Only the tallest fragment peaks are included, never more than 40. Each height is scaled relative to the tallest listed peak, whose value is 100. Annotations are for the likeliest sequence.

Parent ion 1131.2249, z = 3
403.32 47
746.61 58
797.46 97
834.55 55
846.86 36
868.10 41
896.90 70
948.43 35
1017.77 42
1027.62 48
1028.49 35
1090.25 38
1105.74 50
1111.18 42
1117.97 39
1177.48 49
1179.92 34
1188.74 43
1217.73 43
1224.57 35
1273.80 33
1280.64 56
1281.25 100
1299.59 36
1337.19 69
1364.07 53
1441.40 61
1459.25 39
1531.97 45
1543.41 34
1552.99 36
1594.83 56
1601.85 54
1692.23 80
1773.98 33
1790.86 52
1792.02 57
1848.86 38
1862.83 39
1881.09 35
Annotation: no ion series assigned
Sequence: none found

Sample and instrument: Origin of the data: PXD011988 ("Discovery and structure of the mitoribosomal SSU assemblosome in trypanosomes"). The sample originates from Trypanosoma brucei brucei TREU927. Reduction (TCEP), alkylation (iodoacetamide), Lys-C and trypsin digestion, Sep-Pak tC18 cleanup; LC-MS/MS on LTQ Orbitrap Elite, 120,000 resolution MS1, ion trap fragmentation. Conditions of this sample: strain: TREU927; material: affinity-purified mitoribosomal small subunit assembly intermediate. Proteolytic enzyme: trypsin. Tandem mass spectra were obtained on LTQ Orbitrap Elite. Fragments were measured at unit resolution, so match them within 0.5 m/z.